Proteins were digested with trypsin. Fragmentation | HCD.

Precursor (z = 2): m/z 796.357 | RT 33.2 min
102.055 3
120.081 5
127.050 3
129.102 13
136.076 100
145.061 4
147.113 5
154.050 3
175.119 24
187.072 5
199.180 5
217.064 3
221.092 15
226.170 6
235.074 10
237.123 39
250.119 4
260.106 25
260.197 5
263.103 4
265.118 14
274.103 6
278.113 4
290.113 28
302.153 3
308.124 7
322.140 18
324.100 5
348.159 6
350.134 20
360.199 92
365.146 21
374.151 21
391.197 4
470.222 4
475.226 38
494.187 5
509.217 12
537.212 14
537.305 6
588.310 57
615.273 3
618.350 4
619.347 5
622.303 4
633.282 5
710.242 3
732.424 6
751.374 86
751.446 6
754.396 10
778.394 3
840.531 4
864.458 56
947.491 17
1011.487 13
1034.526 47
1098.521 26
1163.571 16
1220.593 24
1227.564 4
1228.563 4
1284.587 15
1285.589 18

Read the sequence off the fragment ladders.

Precursor at m/z 796.357 and 2+, hence neutral mass 1590.699 Da.

Reading from the C-terminal end, the y series starts at water plus a proton (19.018):
y1 175.119: +156.101 = R
y3 360.199: +185.080 = possibly A + N, or G + Q (order not shown)
y4 475.226: +115.027 = D
y5 588.310: +113.084 = L/I
y6 751.374: +163.064 = Y
y7 864.458: +113.084 = L/I
y8 1011.487: +147.029 = M(+15.99)
y9 1098.521: +87.034 = S
y10 1227.564: +129.043 = E
y11 1284.587: +57.023 = G
Interval from the last y ion to the full peptide (MH+): 307.12 = residues not identified by this step

Beginning at a proton (1.007), read the b ions from the N-terminus:
b(n) 145.061: +144.054 = possibly G + S (order not shown)
b(n) 308.124: +163.063 = Y
b(n) 365.146: +57.022 = G
b(n) 494.187: +129.041 = E

The steps fix (144.054 Da)YGESM[+15.9949]LYLD(185.080 Da)R, where a mass stands for residues that they leave open. Leu and Ile weigh the same, so both are written L.

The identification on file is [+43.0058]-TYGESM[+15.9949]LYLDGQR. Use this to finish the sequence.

[+43.0058]-T accounts for the 144.054 gap (calc. 144.053).
GQ accounts for the 185.080 gap (calc. 185.080).
The whole peptide comes to 1590.698 Da, against 1590.699 measured.

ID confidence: strong
Assigned peaks:
102.055: imm. E
136.076: imm. Y
145.061: b1
175.119: y1
187.072: internal-GE
217.064: internal-SM[+15.9949]-18
221.092: internal-YG
235.074: internal-SM[+15.9949]
274.103: internal-GES
290.113: b2-18
308.124: b2
348.159: internal-SM[+15.9949]L
350.134: internal-YGE
360.199: y3
365.146: b3
475.226: y4
494.187: b4
588.310: y5
710.242: b6-18
751.374: y6
864.458: y7
947.491: y8-64
1011.487: y8
1034.526: y9-64
1098.521: y9
1163.571: y10-64
1220.593: y11-64
1227.564: y10
1228.563: y10 isotope
1284.587: y11
1285.589: y11 isotope